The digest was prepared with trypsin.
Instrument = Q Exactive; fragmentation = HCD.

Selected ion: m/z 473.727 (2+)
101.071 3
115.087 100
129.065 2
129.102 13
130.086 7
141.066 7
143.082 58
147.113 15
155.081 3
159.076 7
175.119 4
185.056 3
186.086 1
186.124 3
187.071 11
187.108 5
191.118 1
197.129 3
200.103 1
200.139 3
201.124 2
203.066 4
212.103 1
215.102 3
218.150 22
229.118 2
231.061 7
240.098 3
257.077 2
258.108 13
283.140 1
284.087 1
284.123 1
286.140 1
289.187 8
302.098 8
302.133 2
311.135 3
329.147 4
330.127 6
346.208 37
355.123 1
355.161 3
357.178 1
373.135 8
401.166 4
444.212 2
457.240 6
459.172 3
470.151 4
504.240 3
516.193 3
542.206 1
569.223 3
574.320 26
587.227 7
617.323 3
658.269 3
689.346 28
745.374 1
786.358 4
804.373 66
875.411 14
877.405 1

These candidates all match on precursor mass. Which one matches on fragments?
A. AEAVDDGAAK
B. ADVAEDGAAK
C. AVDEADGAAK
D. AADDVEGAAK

Candidate D: AADDVEGAAK. b and y ions with a match: 6 for A, 9 for B, 7 for C and 12 for D.

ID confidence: 99%
What each peak is: 101.07 [int. GA-CO], 115.09 [a2], 129.07 [int. GA], 129.10 [y1-H2O], 130.09 [y1-NH3], 143.08 [b2], 147.11 [y1], 159.08 [int. AD-CO], 187.07 [int. AD], 187.11 [int. DV-CO], 200.10 [int. GAA], 200.14 [y2-H2O], 201.12 [y2-NH3], 203.07 [int. DD-CO], 215.10 [int. DV], 218.15 [y2], 229.12 [int. VE], 231.06 [int. DD], 240.10 [b3-H2O], 258.11 [b3], 286.14 [int. VEG], 289.19 [y3], 302.10 [int. ADD], 329.15 [int. EGAA], 330.13 [int. DDV], 346.21 [y4], 355.12 [b4-H2O], 357.18 [int. VEGA], 373.14 [b4], 401.17 [int. ADDV], 457.24 [y5-H2O], 459.17 [int. DDVE], 574.32 [y6], 658.27 [b7], 689.35 [y7], 786.36 [y8-H2O], 804.37 [y8], 875.41 [y9]